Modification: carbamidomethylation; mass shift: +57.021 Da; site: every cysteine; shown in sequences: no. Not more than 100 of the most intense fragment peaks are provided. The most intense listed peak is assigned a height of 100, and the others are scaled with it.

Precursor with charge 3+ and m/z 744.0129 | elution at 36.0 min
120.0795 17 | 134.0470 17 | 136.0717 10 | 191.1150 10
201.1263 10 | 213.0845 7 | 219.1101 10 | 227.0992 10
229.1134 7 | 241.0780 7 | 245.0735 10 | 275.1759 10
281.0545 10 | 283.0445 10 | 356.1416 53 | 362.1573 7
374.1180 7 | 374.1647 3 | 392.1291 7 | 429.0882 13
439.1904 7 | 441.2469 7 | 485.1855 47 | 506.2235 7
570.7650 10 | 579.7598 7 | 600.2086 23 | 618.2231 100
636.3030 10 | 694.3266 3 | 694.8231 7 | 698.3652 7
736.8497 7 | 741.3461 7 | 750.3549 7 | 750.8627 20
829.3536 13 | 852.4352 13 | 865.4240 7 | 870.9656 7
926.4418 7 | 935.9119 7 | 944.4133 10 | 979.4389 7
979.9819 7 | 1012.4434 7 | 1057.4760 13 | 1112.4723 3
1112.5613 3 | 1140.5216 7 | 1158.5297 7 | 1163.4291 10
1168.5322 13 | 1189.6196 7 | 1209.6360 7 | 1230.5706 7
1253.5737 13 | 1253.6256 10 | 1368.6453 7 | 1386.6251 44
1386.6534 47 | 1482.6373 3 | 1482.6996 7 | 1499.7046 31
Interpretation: FAGETWHDLTIDLIPEEED (99%)
Modified residues: none
Calculated monoisotopic mass: 2229.0114 Da
Bonds covered: 11 of 18
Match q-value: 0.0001
Residues the ladder does not order: F1-A2, G3-T5, W6-H7, D8-L9, P15-E16
Interpreted peaks:
| m/z | ion |
|---|---|
| 134.05 | y1+ |
| 392.13 | y3+ |
| 618.22 | y5+ |
| 219.11 | b2+ |
| 506.22 | b5+ |
| 829.35 | b7+ |
| 1057.48 | b9+ |
| 1158.53 | b10+ |
| 579.76 | b10++ |
| 636.30 | b11++ |
| 1386.63 | b12+ |
| 1499.70 | b13+ |
| 750.35 | b13++ |
| 245.07 | y2-H2O+ |
| 374.12 | y3-H2O+ |
| 600.21 | y5-H2O+ |
| 1140.52 | b10-H2O+ |
| 570.77 | b10-H2O++ |
| 1253.57 | b11-H2O+ |
| 741.35 | b13-H2O++ |
| 191.12 | a2+ |
| 227.10 | internal PE |
| 356.14 | internal PEE |
| 485.19 | internal PEEE |
| 120.08 | F immonium |

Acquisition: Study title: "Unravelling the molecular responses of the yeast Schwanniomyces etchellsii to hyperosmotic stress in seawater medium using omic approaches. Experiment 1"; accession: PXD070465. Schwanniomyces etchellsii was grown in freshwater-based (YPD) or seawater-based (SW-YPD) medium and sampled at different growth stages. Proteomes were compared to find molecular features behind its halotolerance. Sample conditions: organism: Schwanniomyces etchellsii; strain: CECT 11406; material: yeast cells. The digesting enzyme was trypsin. Analysis was carried out on TripleTOF 6600+.